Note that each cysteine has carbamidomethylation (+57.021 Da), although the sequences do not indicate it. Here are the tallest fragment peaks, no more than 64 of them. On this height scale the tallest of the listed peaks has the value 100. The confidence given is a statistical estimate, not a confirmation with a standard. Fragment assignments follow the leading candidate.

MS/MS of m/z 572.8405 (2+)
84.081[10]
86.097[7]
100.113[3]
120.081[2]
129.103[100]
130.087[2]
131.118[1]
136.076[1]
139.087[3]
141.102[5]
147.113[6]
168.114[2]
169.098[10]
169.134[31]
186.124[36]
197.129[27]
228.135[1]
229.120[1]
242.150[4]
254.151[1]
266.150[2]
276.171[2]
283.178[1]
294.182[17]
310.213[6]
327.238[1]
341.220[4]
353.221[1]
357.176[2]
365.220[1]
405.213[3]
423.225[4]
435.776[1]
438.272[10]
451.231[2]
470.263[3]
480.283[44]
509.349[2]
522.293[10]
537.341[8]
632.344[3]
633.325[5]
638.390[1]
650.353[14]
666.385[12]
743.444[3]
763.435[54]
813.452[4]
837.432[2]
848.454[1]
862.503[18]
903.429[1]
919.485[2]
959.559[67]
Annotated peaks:
ion	m/z
y1-H2O	129.103
y8	959.559
y6	763.435
y8++	480.283
b2	186.124
int PV-CO	169.134
int PV	197.129
y7	862.503
y2	294.182
y5	650.353
int PVIQVE	666.385
y4	522.293
int PVIQ	438.272
imm. K-NH3	84.081
b2-NH3	169.098
int PVIQV	537.341
imm. L/I	86.097
y1	147.113
int PVI	310.213
y5-NH3	633.325
y3	423.225
int IQ	242.150
int VIQ	341.220
y3-H2O	405.213
int IQVE	470.263
y5-H2O	632.344
y2-H2O	276.171
imm. F	120.081
y1-NH3	130.087
int QVE	357.176
b3-NH3	266.150
b2-H2O	168.114
b7-NH3++	353.221
b4-NH3	365.220
int QV	228.135
int VE	229.120
b3	283.178
Interpretation: GKPVIQVEFK [0.99]
Modifications: none
Monoisotopic mass: 1143.6652 Da
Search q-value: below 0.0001
Taxon: Sordaria macrospora
Termini: one end was not made by the enzyme

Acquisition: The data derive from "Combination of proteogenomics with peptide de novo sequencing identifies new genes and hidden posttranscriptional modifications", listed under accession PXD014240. The biological source of the sample is Sordaria macrospora. Sample conditions: strain: R19027 (wild type); genotype: wild type; genome: PRJNA391581; material: mycelium; time: 7 days; medium: BMM liquid medium; method: trypsin digestion, pH 8. Digest: trypsin.